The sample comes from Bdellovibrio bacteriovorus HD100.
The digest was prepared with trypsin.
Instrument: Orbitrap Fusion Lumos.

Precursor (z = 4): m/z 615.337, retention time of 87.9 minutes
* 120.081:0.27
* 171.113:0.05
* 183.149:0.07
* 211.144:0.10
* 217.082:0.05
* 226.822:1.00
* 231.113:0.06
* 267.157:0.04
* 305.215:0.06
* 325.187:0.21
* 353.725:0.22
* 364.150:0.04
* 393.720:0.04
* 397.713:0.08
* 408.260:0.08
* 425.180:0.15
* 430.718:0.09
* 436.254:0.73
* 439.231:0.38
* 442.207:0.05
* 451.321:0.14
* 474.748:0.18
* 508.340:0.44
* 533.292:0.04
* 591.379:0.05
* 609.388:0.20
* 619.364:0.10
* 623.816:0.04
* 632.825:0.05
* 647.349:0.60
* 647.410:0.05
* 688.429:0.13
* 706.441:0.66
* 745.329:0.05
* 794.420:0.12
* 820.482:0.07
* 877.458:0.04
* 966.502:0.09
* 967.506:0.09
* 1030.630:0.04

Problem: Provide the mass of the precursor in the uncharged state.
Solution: With 1.00728 as the proton mass, (m/z − 1.00728) × 4 = 2457.319 Da.

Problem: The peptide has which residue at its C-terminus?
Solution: Lysine [K].

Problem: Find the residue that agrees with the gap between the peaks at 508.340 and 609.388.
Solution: The residue mass of threonine (T) is 101.048, which matches the gap of 101.048.

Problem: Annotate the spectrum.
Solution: 451.321 = y1 +K(+304.21) | 508.340 = y2 +G | 609.388 = y3 +T | 706.441 = y4 +P | 353.725 = y4^2+ | 820.482 = y5 +N | 1030.630 = y7 +PL | 436.254 = b1 +(+304.21)-M | 647.349 = b3 +PN | 794.420 = b4 +F | 966.502 = b6 +TA | 591.379 = y3-H2O | 688.429 = y4-H2O | 877.458 = b5-H2O | 408.260 = a1 | 171.113 = int AV | 183.149 = int PL-CO | 211.144 = int PL | 217.082 = int TD | 325.187 = int PLN | 364.150 = int TDF | 120.081 = immonium F | 305.215 = tag ion | 967.506 = b6 isotope

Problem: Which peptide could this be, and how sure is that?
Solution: (+304.21)-MPNFTAVTDFPLNPTGK(+304.21)
Probability correct: 0.99

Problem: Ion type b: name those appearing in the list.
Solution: b1, b3, b4 and b6.